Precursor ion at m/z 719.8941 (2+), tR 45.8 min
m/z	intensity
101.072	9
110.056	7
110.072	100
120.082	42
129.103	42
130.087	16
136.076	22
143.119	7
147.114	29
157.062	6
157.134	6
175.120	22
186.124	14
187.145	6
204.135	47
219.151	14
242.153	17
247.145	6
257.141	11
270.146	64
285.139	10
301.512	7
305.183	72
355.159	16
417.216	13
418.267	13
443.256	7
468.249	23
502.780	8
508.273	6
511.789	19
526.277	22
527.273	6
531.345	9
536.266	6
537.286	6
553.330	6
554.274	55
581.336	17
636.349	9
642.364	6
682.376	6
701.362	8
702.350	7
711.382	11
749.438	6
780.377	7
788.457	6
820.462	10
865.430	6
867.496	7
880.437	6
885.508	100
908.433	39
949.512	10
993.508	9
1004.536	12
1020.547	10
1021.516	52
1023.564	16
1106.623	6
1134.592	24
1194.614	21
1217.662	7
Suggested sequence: (fo)-QLFHPEQLITGK
Match confidence: weak
Alternatives: (fo)-QIFHPEQLITGK (weak)
The sequence fits with Ile and with Leu.
Peak identities (best match):
  101.072 immonium Q
  110.072 immonium H
  120.082 immonium F
  129.103 y1-H2O
  130.087 y1-NH3
  147.114 y1
  157.062 b1
  186.124 y2-H2O
  204.135 y2
  242.153 a2
  270.146 b2
  305.183 y3
  417.216 b3
  418.267 y4
  443.256 y8++
  468.249 PEQL internal
  502.780 y9-H2O++
  511.789 y9++
  526.277 a4
  536.266 b4-H2O
  554.274 b4
  581.336 PEQLI internal
  682.376 PEQLIT internal
  711.382 p-NH3++
  780.377 b6
  788.457 y7
  867.496 y8-H2O
  880.437 a7
  885.508 y8
  908.433 b7
  1021.516 b8
  1134.592 b9

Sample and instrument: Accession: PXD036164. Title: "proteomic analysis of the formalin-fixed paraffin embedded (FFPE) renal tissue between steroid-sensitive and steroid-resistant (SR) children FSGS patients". Sample from Homo sapiens. Recorded for this sample: material: kidney biopsy, formalin-fixed paraffin-embedded; clinical group: focal segmental glomerulosclerosis (children). enzyme=trypsin. Note that the data were acquired on Q Exactive HF with HCD fragmentation.